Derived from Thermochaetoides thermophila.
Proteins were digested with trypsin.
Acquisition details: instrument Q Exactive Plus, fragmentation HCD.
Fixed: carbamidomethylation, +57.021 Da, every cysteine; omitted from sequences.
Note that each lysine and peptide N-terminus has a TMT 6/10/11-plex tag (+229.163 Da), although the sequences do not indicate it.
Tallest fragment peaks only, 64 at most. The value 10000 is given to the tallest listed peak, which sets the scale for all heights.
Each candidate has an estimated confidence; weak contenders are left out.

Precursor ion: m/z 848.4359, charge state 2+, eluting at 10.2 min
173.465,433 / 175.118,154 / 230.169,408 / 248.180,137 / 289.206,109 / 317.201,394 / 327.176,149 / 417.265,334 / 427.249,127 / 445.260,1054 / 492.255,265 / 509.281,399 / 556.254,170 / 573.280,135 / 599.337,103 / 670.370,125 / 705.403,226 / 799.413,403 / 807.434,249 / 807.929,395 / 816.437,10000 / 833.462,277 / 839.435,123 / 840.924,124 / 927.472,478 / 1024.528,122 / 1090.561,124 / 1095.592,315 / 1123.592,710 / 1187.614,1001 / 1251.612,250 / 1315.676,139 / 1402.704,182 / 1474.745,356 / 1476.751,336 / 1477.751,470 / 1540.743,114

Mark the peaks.
175.12	y1
573.28	y5
1251.61	y12
317.20	b1
445.26	b2
599.34	b4
670.37	b5
799.41	b6
927.47	b7
1024.53	b8
1123.59	b9
509.28	y5-CH4SO
556.25	y5-NH3
705.40	y7-CH4SO
833.46	y8-CH4SO
1090.56	y11-CH4SO
1187.61	y12-CH4SO
1315.68	y13-CH4SO
427.25	b2-H2O
289.21	a1
417.27	a2
1095.59	a9
816.44	p-CH4SO++
839.44	p-H2O++
230.17	tag ion

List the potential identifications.
#1 SQPGAEQPVPGPM(ox)R (confidence 98%)